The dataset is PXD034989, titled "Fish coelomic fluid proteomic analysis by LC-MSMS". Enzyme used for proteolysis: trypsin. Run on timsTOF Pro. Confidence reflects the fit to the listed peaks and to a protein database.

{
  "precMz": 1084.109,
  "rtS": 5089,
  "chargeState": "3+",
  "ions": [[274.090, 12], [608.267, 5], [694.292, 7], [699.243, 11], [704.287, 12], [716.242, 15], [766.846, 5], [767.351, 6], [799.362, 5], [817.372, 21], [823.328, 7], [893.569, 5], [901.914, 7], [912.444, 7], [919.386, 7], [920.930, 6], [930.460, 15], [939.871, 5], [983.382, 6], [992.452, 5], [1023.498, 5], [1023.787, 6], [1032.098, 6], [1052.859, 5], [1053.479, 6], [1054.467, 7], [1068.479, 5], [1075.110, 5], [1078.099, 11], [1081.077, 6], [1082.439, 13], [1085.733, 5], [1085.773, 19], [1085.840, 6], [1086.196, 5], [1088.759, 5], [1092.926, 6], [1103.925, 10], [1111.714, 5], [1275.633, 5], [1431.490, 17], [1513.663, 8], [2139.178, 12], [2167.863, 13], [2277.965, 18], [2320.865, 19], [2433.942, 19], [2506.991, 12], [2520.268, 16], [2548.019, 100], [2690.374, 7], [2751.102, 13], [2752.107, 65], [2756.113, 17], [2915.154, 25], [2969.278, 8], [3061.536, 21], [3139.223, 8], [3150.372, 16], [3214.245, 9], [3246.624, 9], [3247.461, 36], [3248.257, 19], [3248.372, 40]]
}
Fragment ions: 694.292: y6, 823.328: y7, 983.382: y8, 1431.490: y11, 716.242: y11^2, 2320.865: y19, 2433.942: y20, 704.287: b6, 817.372: b7, 930.460: b8, 799.362: b7-H2O, 912.444: b8-H2O, 1078.099: parent-H2O^3
Suggested sequence: TTGEWELLDDPFQSSLC[Carbamidomethyl]QC[Carbamidomethyl]C[Carbamidomethyl]ESSC[Carbamidomethyl]QGR
Reliability: 90%
Other possibilities: none close
Molecular formula: C131H200N38O51S4; Share of listed intensity explained: 19%; Observed mass: 3249.305 Da; Stretches of unproven order: T1-E6, D9-L16, C17-C19, S22-R27